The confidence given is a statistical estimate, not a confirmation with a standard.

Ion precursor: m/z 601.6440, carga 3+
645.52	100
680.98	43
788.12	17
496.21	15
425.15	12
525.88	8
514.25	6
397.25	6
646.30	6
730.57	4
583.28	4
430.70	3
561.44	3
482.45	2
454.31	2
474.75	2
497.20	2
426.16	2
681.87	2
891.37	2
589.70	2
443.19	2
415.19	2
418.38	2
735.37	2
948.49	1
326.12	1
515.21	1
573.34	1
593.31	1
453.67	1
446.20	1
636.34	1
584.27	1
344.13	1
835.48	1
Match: EVDVAPAASGAPH(cam)AAGGRL (60%)
Measured neutral mass: 1801.910 Da
Interpreted peaks: 425.15 (b4-H2O), 426.16 (b4-H2O isotope), 430.70 (y14 3+), 482.45 (y10 2+), 496.21 (b5-H2O), 497.20 (b5-H2O isotope), 514.25 (b5), 515.21 (b5 isotope), 525.88 (y11 2+ or y17 3+), 561.44 (y12 2+), 583.28 (a6), 645.52 (y14 2+), 680.98 (y15 2+), 730.57 (y16 2+), 788.12 (y17 2+)

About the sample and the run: Source species: Mycobacterium tuberculosis variant bovis BCG. Recorded for this sample: strain: BCG; material: membrane vesicles; extract: SDS-PAGE in-gel tryptic digest. The digest was prepared with trypsin. Instrument for these spectra: LTQ Orbitrap Velos Pro. The fragment scans are low resolution (about ±0.5 m/z).